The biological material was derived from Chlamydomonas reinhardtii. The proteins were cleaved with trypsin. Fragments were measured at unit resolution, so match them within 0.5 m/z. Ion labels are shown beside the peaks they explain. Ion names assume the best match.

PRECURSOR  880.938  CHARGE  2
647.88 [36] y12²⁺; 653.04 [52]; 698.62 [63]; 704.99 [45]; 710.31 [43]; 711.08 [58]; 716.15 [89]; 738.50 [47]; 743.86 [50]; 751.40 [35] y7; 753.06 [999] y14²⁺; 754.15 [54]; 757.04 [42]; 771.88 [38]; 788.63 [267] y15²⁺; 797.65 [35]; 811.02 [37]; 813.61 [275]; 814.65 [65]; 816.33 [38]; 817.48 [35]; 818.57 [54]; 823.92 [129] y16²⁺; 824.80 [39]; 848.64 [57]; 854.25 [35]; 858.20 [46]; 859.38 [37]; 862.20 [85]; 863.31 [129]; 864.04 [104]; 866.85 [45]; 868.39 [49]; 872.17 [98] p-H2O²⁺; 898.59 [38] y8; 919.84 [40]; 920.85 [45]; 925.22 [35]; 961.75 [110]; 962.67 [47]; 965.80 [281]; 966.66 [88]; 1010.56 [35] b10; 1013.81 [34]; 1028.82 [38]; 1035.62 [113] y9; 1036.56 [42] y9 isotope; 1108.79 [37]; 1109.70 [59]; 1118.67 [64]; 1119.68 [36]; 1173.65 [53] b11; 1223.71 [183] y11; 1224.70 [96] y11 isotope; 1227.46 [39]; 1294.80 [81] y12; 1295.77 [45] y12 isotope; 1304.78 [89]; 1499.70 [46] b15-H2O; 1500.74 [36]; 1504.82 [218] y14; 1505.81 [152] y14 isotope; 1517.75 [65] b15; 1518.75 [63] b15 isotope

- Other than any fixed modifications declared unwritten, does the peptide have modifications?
  No, there is none to report.

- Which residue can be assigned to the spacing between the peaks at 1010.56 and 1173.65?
  Gap: 163.09 | Match: tyrosine (Y) | Residue mass: 163.06

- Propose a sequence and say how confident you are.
  NAAPIAGMHFYGSSLPK
Match confidence: 99%